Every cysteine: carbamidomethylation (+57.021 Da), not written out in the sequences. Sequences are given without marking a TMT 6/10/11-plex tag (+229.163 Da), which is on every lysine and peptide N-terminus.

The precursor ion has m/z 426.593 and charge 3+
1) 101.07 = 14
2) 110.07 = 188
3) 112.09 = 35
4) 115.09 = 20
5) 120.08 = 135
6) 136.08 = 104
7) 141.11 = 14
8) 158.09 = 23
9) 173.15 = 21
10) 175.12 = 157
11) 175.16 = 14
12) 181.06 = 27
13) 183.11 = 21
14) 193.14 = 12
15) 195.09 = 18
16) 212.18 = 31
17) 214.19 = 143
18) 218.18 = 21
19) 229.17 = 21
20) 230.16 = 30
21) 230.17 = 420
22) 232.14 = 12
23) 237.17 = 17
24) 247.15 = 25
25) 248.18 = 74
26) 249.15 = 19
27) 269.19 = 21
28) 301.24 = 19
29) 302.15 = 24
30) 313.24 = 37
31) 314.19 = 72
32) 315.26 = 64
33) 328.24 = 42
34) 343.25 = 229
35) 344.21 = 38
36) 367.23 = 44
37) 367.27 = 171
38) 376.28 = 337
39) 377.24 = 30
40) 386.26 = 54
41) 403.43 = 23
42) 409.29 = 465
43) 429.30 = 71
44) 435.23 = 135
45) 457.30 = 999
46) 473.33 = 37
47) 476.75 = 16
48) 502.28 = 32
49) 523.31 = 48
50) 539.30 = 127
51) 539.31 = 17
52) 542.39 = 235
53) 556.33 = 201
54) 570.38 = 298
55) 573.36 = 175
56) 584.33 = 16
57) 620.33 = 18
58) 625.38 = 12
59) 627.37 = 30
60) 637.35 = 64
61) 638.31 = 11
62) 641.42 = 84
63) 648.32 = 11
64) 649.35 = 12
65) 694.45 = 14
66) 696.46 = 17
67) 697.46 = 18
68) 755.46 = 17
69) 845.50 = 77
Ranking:
- LNIANM[Oxidation]K [99%]
Molecular formula: C50[13C]8H102N12[15N]2O15S
Calculated mass: 1276.7579 Da
Bond coverage: 6 of 6
Protein's organism: Homo sapiens
Neutral mass: 1276.757 Da
Order not fixed by the main ion series: none
Peak identities: 230.17 tag ion, 315.26 a1+, 343.25 b1+, 376.28 y1+, 429.30 a2+, 457.30 b2+, 523.31 y2+, 542.39 a3+, 570.38 b3+, 573.36 y3-CH4SO+, 620.33 y3-NH3+, 637.35 y3+, 641.42 b4+, 755.46 b5+

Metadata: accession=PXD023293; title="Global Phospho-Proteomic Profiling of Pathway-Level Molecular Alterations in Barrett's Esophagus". The sample under study is from Homo sapiens. The sample: material: esophageal biopsy; multiplexed: Barrett's esophagus, paired adjacent normal and non-Barrett's control biopsies. For digestion, trypsin was used. Measured on Q Exactive HF-X. Fragments with a clear isotope pattern were recalculated as singly charged ions.